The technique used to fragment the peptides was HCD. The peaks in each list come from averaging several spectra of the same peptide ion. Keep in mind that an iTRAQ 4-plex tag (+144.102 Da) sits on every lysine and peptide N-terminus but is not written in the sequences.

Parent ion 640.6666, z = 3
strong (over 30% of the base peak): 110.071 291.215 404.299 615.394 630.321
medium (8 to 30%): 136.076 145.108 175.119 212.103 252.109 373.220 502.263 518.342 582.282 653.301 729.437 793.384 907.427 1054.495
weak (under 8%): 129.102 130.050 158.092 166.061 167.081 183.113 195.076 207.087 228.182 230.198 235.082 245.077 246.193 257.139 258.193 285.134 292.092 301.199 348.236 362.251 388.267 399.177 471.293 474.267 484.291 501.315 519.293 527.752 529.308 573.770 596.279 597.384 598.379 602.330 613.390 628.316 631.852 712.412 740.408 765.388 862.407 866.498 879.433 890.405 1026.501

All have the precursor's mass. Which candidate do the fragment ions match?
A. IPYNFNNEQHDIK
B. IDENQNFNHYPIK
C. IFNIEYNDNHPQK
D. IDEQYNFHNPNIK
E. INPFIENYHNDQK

Final answer: D, IDEQYNFHNPNIK. Counting the matched b and y ions gives 3 for A, 5 for B, 3 for C, 15 for D and 4 for E.

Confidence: 99%
Labelled peaks: 291.215 y1, 404.299 y2, 518.342 y3, 615.394 y4, 729.437 y5, 866.498 y6, 258.193 b1, 373.220 b2, 502.263 b3, 630.321 b4, 793.384 b5, 907.427 b6, 1054.495 b7, 596.279 b8++, 653.301 b9++, 501.315 y3-NH3, 597.384 y4-H2O, 712.412 y5-NH3, 765.388 y11-H2O++, 890.405 b6-NH3, 230.198 a1, 474.267 a3, 602.330 a4, 879.433 a6, 1026.501 a7, 212.103 internal NP, 245.077 internal DE, 252.109 internal HN, 257.139 internal FH-CO, 285.134 internal FH, 399.177 internal NFH, 110.071 Imm-H, 136.076 Imm-Y, 145.108 whole tag